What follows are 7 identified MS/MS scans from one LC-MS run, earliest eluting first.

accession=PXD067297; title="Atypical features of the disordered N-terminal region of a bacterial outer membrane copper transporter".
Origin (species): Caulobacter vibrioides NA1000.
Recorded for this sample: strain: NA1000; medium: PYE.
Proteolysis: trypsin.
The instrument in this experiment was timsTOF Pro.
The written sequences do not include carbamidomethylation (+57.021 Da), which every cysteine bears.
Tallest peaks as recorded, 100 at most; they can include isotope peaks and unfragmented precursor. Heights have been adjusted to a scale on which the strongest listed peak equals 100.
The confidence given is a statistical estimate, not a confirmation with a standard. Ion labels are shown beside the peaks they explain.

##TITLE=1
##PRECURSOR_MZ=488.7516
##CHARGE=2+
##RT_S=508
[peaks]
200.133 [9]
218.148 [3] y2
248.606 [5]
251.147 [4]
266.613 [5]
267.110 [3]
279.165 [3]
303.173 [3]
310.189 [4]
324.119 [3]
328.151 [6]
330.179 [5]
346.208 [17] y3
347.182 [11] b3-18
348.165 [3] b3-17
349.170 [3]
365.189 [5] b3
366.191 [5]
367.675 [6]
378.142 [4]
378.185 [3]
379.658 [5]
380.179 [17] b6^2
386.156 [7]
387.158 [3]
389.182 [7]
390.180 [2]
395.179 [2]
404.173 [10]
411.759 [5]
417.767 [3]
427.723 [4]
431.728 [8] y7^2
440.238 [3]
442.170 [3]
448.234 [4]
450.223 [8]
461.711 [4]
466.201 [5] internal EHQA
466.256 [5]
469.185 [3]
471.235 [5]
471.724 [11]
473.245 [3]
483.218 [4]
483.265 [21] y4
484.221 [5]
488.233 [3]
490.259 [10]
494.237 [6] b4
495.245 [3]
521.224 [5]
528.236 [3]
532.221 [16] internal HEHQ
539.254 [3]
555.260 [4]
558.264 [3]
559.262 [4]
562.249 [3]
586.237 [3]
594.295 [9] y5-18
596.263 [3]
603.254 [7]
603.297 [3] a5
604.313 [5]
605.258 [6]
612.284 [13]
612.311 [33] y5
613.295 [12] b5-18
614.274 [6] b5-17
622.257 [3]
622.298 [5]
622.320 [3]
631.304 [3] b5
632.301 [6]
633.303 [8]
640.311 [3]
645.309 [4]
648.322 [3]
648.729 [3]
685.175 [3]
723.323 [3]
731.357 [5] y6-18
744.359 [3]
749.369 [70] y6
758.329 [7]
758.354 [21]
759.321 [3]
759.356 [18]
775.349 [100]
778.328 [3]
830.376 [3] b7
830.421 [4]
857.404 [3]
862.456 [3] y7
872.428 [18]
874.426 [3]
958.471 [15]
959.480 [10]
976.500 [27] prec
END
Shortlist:
1. NIHEHQAK [99%]
Mods: none | Elemental formula: C41H65N15O13 | Cleavages seen: 7 of 7 | From protein: Succinate--CoA ligase [ADP-forming] subunit beta (sucC, B8GYZ1) | Protein positions: 2-9
Likely also present: TVYGDHQR (2+, m/z 488.24): 440.238 -> y3; 555.260 -> y4; 612.284 -> y5; 775.349 -> y6

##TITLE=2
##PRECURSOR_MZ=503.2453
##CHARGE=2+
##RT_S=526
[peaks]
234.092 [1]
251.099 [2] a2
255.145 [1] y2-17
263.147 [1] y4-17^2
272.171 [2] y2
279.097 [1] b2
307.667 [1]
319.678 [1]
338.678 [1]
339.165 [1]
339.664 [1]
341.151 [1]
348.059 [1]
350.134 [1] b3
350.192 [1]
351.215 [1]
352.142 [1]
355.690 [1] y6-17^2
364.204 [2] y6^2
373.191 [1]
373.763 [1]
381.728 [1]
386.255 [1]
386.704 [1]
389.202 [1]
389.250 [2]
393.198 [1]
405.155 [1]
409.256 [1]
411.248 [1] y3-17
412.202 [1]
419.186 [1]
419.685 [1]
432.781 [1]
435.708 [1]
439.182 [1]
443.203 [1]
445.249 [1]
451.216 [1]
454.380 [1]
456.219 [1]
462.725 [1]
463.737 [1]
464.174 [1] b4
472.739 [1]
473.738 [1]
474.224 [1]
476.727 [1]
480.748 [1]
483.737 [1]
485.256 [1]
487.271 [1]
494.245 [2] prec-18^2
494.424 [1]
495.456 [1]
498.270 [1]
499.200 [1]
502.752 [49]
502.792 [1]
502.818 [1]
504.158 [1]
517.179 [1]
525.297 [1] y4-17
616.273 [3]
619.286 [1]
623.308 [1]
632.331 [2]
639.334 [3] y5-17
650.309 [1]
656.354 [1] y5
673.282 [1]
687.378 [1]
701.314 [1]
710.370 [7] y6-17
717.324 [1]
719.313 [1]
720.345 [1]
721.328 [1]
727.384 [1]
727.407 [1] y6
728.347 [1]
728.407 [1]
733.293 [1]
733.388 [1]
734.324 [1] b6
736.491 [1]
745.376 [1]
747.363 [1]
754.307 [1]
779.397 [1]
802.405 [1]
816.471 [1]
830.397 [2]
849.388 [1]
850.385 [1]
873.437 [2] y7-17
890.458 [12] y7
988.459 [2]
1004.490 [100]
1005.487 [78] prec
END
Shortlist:
1. DYANNRPR [90%]
Mods: none | Elemental formula: C41H64N16O14 | Cleavages seen: 5 of 7 | From protein: MarR/EmrR family transcriptional regulator (CCNA_00924, A0A0H3C5Y3) | Protein positions: 59-66

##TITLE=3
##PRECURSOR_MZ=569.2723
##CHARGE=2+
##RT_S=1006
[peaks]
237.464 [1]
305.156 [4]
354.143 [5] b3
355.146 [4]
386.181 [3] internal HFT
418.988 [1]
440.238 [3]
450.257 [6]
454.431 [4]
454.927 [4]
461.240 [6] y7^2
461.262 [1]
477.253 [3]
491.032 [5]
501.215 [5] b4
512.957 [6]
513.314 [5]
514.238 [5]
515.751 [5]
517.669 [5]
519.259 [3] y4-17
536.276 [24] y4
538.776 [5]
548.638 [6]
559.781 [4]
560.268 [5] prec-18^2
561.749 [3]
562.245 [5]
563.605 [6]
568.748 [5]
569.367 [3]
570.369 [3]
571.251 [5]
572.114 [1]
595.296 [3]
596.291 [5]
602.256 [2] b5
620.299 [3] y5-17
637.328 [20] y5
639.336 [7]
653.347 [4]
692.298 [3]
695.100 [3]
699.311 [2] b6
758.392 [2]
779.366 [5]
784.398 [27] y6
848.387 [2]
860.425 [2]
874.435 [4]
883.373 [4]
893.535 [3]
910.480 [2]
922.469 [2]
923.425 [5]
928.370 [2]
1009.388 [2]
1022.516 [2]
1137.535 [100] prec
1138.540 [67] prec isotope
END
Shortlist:
1. SEHFTPYTR [99%]
Mods: none | Elemental formula: C51H72N14O16 | Cleavages seen: 5 of 8 | From protein: Tryptophan halogenase superfamily protein (CCNA_01831, A0A0H3C7I5) | Protein positions: 252-260

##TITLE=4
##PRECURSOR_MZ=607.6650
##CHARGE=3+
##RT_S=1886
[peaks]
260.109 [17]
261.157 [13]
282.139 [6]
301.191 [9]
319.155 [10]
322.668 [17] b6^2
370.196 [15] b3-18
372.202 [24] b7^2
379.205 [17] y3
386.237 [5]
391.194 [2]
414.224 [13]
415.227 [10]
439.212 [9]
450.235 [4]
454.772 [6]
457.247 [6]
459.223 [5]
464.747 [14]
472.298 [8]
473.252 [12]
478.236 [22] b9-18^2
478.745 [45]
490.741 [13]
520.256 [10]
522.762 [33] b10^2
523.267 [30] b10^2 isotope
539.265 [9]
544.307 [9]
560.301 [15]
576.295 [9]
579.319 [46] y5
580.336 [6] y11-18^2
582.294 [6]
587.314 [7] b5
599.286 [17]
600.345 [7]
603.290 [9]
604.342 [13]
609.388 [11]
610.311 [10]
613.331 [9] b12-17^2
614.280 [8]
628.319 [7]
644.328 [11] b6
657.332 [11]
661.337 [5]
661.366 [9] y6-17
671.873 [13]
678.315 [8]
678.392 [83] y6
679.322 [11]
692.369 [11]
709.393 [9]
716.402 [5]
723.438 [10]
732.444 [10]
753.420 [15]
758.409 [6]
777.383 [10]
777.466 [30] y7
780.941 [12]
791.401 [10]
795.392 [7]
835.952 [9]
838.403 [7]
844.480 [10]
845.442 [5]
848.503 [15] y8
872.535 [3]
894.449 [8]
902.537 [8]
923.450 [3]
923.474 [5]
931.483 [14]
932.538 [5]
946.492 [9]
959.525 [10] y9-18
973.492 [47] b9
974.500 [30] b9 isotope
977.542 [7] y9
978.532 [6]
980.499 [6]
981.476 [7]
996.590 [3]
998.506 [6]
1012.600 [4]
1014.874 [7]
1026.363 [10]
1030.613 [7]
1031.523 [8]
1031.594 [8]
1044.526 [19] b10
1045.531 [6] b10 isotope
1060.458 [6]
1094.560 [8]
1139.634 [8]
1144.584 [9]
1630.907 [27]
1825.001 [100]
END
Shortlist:
1. HLHQAGVTEAVVVTGFR [99%]
Mods: none | Elemental formula: C81H129N25O23 | Cleavages seen: 9 of 16 | From protein: Nucleotidyltransferase family protein (CCNA_01210, A0A0H3C7D9) | Protein positions: 43-59

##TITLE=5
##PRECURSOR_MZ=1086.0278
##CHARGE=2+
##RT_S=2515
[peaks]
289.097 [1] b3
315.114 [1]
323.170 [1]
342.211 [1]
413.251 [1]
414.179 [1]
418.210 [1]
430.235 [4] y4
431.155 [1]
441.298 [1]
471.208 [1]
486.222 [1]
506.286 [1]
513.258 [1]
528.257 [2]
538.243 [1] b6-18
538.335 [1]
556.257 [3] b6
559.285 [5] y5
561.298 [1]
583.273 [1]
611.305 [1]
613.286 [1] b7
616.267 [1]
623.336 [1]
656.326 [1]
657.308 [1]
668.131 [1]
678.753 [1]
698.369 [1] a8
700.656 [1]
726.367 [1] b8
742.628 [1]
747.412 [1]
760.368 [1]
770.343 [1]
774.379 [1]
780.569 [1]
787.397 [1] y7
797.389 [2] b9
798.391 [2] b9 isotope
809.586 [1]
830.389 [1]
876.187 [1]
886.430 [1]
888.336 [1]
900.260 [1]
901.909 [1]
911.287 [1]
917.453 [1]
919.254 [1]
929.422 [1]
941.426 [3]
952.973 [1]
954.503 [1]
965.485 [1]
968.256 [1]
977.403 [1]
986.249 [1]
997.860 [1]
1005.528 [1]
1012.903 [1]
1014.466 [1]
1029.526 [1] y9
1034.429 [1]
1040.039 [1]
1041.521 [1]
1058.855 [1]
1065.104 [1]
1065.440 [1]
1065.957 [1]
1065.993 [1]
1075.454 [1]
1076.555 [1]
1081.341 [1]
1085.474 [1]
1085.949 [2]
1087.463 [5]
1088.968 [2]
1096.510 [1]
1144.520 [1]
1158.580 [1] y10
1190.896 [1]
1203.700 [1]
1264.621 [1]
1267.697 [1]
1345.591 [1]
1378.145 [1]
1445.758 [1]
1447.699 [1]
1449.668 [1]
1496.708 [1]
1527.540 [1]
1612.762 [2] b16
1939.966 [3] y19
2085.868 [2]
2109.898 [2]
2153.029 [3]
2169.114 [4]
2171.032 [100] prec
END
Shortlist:
1. ACGPVAGLASEELEEVEPTGR [90%]
Mods: only the fixed ones | Elemental formula: C90H147N25O35S | Cleavages seen: 11 of 20 | From protein: Fructose-1,6-bisphosphatase class 1 (fbp, Q9A8G9) | Protein positions: 88-108

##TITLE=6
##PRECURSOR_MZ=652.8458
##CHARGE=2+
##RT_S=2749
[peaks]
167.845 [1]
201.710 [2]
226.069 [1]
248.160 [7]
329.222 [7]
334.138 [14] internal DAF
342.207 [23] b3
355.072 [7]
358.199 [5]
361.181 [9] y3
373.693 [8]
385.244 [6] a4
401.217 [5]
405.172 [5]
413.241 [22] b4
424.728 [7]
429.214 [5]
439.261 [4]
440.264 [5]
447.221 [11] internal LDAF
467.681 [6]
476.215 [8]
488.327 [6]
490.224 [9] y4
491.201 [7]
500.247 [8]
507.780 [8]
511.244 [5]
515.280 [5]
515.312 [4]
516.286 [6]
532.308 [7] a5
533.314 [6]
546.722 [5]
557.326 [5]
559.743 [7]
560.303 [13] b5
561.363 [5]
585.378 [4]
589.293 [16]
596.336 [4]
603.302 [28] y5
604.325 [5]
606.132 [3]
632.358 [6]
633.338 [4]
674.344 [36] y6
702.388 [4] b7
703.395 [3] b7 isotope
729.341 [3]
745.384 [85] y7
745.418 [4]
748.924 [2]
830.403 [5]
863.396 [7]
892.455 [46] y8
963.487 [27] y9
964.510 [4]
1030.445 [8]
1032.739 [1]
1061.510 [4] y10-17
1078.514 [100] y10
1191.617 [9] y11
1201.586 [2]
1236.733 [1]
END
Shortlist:
1. LLDAFAAIEADR [99%]
Mods: none | Elemental formula: C58H93N15O19 | Cleavages seen: 9 of 11 | From protein: Enoyl-CoA hydratase/isomerase (CCNA_03180, A0A0H3CBM9) | Protein positions: 32-43

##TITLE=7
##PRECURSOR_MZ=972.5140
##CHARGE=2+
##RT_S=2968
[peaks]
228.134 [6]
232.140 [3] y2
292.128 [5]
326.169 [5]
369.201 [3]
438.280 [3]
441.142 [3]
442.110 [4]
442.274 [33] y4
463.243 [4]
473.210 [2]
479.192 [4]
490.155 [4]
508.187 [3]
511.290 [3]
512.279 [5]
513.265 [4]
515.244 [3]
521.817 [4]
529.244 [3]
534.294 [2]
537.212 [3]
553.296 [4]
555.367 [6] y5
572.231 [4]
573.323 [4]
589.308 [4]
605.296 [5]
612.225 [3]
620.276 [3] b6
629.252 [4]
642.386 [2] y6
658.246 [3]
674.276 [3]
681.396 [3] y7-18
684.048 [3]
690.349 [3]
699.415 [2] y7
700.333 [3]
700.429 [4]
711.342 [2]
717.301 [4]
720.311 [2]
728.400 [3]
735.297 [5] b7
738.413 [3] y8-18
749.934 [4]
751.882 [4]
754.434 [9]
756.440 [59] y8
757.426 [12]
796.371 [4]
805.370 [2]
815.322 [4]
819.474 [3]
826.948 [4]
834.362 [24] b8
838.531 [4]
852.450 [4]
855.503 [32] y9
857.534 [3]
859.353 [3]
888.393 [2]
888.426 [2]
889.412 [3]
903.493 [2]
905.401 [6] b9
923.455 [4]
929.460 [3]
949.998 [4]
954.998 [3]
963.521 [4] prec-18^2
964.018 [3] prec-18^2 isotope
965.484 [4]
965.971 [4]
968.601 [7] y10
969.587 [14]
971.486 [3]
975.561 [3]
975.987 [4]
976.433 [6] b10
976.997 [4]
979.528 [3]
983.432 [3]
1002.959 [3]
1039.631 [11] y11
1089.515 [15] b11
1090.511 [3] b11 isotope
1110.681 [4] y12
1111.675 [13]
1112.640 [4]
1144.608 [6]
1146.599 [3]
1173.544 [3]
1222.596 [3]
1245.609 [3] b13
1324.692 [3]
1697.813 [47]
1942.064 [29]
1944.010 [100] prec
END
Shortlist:
1. YLNDGGDVAAIVGGSIPLGR [99%]
Mods: none | Elemental formula: C85H138N24O28 | Cleavages seen: 12 of 19 | From protein: Cobalt-zinc-cadmium resistance protein czcC (CCNA_02471, A0A0H3CAK6) | Protein positions: 277-296